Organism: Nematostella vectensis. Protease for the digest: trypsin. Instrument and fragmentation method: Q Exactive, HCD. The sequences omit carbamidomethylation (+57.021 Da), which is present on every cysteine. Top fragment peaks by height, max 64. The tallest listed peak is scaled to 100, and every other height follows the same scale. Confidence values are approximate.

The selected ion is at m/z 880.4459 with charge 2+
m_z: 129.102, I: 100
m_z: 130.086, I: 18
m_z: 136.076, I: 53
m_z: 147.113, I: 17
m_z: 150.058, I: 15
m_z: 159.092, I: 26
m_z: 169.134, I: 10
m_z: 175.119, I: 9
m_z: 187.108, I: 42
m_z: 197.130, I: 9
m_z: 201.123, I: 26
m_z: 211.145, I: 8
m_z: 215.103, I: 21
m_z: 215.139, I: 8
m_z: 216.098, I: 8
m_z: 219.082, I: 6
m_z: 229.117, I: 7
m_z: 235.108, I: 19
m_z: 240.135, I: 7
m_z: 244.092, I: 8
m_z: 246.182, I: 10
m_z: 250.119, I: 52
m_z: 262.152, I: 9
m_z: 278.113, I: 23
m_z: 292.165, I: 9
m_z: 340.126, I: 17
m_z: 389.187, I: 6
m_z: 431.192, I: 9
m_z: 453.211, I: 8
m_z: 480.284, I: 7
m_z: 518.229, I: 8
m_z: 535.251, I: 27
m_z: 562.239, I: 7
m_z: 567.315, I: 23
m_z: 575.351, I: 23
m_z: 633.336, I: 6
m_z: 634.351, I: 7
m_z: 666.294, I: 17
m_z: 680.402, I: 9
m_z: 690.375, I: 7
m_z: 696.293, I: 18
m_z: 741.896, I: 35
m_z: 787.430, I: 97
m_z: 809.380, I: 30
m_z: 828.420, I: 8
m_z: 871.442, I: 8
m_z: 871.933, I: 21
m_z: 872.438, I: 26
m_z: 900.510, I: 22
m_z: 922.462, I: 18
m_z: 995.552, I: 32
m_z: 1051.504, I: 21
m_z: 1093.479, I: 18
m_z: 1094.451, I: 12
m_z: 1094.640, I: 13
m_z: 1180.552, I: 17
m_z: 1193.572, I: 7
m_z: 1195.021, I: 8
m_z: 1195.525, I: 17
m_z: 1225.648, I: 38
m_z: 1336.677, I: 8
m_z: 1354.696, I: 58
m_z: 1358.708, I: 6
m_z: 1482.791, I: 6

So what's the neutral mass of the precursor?
Computed: 1758.877 Da. Method: (m/z − 1.00728) × 2.

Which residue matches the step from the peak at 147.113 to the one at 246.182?
The spacing comes out at 99.069. That corresponds to valine (V), residue mass 99.068.

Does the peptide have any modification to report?
No, none.

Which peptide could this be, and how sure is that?
NYKEMVDSLLSSFVK
Estimated probability: 90%

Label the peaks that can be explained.
129.102 = y1-18; 130.086 = y1-17; 136.076 = imm Y; 147.113 = y1; 246.182 = y2; 250.119 = a2; 278.113 = b2; 389.187 = b3-17; 480.284 = y4; 518.229 = b4-17; 535.251 = b4; 567.315 = y5; 666.294 = b5; 680.402 = y6; 741.896 = y13^2+; 871.442 = p-18^2+; 871.933 = p-17^2+; 872.438 = p-17^2+ 13C; 995.552 = y9; 1193.572 = b10; 1225.648 = y11; 1336.677 = y12-18; 1354.696 = y12; 1482.791 = y13

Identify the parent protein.
Cilia- and flagella-associated protein 36 (NEMVEDRAFT_v1g212454, A7SHQ3), residues 52 to 66.

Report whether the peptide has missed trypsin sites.
After K3; 1 in total.

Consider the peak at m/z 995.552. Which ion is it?
The peak at m/z 995.552 comes from y9, that is, the last 9 residues (DSLLSSFVK), charge 1+.